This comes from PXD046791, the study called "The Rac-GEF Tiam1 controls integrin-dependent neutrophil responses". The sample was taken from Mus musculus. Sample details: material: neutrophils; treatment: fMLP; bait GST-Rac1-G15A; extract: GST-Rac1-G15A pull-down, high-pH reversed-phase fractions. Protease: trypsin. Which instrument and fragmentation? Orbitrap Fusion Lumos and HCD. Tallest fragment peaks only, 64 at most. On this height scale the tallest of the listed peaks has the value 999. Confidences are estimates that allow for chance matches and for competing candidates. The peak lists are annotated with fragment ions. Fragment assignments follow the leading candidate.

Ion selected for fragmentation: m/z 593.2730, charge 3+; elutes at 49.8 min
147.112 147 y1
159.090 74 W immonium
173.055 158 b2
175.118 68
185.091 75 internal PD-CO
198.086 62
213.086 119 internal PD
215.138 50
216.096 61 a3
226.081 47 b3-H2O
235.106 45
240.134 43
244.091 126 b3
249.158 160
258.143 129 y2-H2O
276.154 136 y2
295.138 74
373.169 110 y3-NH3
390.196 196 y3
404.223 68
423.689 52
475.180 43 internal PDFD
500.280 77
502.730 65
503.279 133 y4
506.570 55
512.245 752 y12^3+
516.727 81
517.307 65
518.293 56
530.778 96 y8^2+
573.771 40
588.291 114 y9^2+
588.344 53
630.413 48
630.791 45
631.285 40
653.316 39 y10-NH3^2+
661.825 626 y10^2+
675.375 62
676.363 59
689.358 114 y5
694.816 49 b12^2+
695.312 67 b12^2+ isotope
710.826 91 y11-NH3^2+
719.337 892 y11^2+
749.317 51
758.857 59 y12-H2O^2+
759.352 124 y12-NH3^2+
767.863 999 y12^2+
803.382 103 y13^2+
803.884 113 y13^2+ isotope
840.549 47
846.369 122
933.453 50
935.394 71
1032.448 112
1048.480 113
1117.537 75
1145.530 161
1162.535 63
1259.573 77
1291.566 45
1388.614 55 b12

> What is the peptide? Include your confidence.
GDAPDFDRSQWLNEK
Confidence: 0.99